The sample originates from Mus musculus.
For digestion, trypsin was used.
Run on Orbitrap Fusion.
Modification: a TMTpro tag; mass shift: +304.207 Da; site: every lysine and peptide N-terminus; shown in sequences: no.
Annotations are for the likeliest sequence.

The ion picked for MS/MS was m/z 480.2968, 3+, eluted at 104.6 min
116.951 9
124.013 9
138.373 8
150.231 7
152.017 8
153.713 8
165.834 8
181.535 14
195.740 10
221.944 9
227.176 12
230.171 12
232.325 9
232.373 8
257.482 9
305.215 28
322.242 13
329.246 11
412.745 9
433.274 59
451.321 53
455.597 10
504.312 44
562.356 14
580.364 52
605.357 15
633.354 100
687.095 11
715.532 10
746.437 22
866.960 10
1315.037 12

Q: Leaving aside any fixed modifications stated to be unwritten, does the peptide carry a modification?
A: No.

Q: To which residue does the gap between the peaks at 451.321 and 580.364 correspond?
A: The gap amounts to 129.043; the matching residue is glutamate (E) at residue mass 129.043.

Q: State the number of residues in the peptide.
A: 7 residues long.

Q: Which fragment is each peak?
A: 227.176 internal LL, 305.215 cleaved tag, 433.274 b1, 451.321 y1, 504.312 b2, 562.356 y2-H2O, 580.364 y2, 605.357 a3, 633.354 b3, 746.437 b4

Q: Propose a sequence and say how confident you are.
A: QAELLEK [high, 99%]

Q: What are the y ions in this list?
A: y1 and y2.